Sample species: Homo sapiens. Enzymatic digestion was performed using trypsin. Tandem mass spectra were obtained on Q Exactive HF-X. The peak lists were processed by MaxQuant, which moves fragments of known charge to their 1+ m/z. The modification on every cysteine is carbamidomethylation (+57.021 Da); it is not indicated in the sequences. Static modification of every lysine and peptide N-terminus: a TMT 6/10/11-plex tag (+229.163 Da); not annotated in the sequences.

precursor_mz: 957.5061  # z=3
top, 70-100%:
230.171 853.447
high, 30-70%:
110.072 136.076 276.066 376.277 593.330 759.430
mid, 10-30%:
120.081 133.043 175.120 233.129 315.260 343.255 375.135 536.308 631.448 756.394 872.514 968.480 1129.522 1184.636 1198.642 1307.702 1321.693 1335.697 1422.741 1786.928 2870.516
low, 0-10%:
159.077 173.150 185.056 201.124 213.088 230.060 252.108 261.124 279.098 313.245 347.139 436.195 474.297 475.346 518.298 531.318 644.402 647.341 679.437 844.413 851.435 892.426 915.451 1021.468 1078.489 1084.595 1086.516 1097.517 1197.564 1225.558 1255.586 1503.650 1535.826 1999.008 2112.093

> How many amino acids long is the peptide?
22 residues.

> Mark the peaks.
{"110.072": "immonium H", "136.076": "immonium Y", "175.120": "y1", "230.171": "cleaved tag", "252.108": "internal GGH", "315.260": "a1", "343.255": "b1", "474.297": "b2", "531.318": "b3", "631.448": "y3", "644.402": "b4", "759.430": "b5", "872.514": "b6", "1084.595": "b8", "1184.636": "y8", "1198.642": "b10", "1307.702": "a11", "1321.693": "y9", "1335.697": "b11", "1422.741": "y10", "1535.826": "y11", "1786.928": "y14", "1999.008": "y16", "2112.093": "y17", "2870.516": "precursor"}

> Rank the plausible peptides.
IMGLDLPDGGHLTHGYMSDVKR [99%]

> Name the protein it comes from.
Serine hydroxymethyltransferase, mitochondrial (SHMT2, P34897), residues 161 to 182.

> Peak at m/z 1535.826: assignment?
The annotation at m/z 1535.826 is y11, which stands for the last 11 residues (LTHGYMSDVKR), charge 1+.